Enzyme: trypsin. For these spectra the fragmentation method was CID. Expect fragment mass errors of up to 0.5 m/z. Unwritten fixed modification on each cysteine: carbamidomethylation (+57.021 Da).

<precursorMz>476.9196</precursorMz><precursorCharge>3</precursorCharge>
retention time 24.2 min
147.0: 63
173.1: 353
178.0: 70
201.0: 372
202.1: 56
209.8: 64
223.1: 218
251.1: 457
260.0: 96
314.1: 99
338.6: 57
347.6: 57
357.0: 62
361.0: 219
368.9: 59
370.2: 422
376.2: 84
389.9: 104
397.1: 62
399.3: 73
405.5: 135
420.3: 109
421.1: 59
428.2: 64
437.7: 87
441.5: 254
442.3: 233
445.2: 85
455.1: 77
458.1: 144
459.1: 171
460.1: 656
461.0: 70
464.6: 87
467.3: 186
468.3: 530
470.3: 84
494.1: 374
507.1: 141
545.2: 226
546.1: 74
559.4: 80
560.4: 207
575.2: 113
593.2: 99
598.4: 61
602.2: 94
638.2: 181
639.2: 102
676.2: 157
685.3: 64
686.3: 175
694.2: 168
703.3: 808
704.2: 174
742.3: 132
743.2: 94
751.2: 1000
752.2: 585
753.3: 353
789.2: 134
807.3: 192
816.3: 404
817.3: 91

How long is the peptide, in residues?
It contains 14 residues.

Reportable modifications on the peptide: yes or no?
The answer is no.

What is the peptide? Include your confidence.
GDHSKDVSGAKSLK
Certainty: 85%

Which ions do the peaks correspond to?
147.0 (y1), 173.1 (b2), 260.0 (y2), 370.2 (b7++), 397.1 (b4), 560.4 (y11++), 686.3 (y13++)

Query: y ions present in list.
y1, y2, y11 and y13.

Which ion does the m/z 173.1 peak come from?
m/z 173.1 corresponds to b2, i.e. the first 2 residues (GD), charge 1+.